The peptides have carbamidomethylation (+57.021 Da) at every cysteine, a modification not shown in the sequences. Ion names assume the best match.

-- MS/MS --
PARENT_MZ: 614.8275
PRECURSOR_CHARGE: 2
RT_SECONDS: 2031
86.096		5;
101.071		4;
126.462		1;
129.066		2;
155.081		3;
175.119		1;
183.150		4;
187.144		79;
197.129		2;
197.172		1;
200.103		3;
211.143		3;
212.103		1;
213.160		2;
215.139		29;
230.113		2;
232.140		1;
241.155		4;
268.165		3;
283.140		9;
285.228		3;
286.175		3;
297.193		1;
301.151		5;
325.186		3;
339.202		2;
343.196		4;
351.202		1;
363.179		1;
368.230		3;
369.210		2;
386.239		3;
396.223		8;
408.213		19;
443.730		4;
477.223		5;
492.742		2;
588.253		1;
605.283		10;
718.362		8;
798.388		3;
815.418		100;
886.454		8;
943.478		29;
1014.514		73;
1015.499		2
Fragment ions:
y1: 175.119
y2: 232.140
y3: 363.179
y4: 477.223
y5: 605.283
y6: 718.362
y7: 815.418
y7²⁺: 408.213
y8: 886.454
y8²⁺: 443.730
y9: 943.478
y10: 1014.514
b2: 215.139
b3: 286.175
b4: 343.196
y5-NH3: 588.253
y7-NH3: 798.388
b2-H2O: 197.129
b3-H2O: 268.165
b4-H2O: 325.186
b5-H2O: 396.223
a2: 187.144
int AG: 129.066
int PI-CO: 183.150
int AGA: 200.103
int PI: 211.143
int PIQ: 339.202
imm(L/I): 86.096
imm(Q): 101.071
Best candidate: TIAGAPIQNMGR
Confidence in the match: firm, 99%
PTMs: none; Formula: C51H89N17O16S; Intensity explained: 90%; Bonds covered: 10 of 11; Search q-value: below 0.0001; Protein: Transcriptional repressor Tup1 N-terminal domain-containing protein (SMACR_07111, A0A8S8ZQ94); Measured neutral mass: 1227.640 Da

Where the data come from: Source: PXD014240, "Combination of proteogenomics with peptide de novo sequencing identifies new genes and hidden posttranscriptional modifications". The sample analysed here came from Sordaria macrospora. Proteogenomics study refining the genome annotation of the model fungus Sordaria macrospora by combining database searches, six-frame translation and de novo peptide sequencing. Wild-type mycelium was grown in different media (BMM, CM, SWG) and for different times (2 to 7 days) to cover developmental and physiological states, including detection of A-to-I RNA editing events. Recorded for this sample: strain: R19027 (wild type); genotype: wild type; genome: PRJNA391581; material: mycelium; time: 7 days; medium: BMM liquid medium; method: trypsin digestion, pH 8. enzyme=trypsin.